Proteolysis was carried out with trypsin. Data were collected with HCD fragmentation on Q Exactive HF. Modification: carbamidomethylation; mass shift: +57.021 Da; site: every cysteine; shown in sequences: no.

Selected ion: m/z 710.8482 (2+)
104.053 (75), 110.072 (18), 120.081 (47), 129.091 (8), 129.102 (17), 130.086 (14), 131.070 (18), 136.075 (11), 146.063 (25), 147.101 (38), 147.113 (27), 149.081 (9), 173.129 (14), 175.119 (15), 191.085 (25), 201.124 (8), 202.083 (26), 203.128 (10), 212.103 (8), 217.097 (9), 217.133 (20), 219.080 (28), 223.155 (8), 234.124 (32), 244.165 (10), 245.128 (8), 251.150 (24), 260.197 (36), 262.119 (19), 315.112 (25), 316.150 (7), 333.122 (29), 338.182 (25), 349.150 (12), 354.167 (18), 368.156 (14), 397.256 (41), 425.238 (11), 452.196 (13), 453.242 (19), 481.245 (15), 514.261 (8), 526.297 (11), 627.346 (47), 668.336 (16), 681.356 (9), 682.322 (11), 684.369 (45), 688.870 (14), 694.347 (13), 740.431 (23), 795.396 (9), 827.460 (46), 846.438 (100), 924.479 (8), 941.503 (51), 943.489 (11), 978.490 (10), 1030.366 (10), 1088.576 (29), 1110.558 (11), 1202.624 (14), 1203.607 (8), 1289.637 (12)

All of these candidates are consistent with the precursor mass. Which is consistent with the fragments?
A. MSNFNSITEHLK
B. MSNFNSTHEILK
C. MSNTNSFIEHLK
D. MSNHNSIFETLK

A - MSNFNSITEHLK. b and y ions matched to peaks: 12 for A, 10 for B, 9 for C and 7 for D.

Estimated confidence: 99%
Ions assigned: 147.113 (y1), 260.197 (y2), 397.256 (y3), 526.297 (y4), 627.346 (y5), 740.431 (y6), 827.460 (y7), 941.503 (y8), 1088.576 (y9), 1202.624 (y10), 219.080 (b2), 333.122 (b3), 129.102 (y1-H2O), 130.086 (y1-NH3), 924.479 (y8-NH3), 315.112 (b3-H2O), 191.085 (a2), 173.129 (internal-SI-CO), 201.124 (internal-SI), 202.083 (internal-SN), 223.155 (internal-HL-CO), 234.124 (internal-NF-CO), 251.150 (internal-HL), 262.119 (internal-NF), 349.150 (internal-SNF), 368.156 (internal-TEH), 104.053 (M immonium), 110.072 (H immonium), 120.081 (F immonium)